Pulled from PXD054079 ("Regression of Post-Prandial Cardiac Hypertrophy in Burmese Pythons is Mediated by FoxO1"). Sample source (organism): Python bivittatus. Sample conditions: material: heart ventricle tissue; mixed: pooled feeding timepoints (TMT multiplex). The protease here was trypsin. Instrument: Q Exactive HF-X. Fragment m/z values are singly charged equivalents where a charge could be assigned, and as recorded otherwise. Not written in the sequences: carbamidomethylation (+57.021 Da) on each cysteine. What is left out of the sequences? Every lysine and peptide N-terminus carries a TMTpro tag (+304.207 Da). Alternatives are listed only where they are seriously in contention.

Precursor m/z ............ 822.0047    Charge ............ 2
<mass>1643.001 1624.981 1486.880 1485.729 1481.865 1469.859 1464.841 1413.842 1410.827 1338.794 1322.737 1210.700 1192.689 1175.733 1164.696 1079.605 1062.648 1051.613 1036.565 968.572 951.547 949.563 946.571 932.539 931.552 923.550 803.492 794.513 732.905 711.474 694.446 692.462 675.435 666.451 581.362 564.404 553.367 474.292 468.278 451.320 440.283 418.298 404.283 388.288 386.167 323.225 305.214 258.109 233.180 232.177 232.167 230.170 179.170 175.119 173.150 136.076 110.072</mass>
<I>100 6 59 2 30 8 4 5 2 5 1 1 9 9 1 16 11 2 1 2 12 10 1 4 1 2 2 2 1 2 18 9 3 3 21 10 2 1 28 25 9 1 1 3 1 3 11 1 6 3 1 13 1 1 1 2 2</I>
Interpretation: YLLQEQLK
Probability correct: 0.99
Calculated monoisotopic mass: 1641.9951 Da
Error: -0.1 ppm
Matched intensity: 65%
Backbone bonds with an ion: 6 of 7
Neutral mass: 1641.995 Da
Residues whose order the peaks leave open: Q4-E5
Identified fragments: 136.076 imm. Y; 258.109 internal QE; 305.214 cleaved tag; 386.167 internal QEQ; 440.283 a1; 451.320 y1; 468.278 b1; 553.367 a2; 564.404 y2; 581.362 b2; 666.451 a3; 675.435 y3-NH3; 692.462 y3; 694.446 b3; 803.492 y4-H2O; 923.550 a5; 931.552 y5-H2O; 932.539 y5-NH3; 949.563 y5; 951.547 b5; 1051.613 a6; 1062.648 y6; 1079.605 b6; 1164.696 a7; 1175.733 y7; 1192.689 b7; 1643.001 parent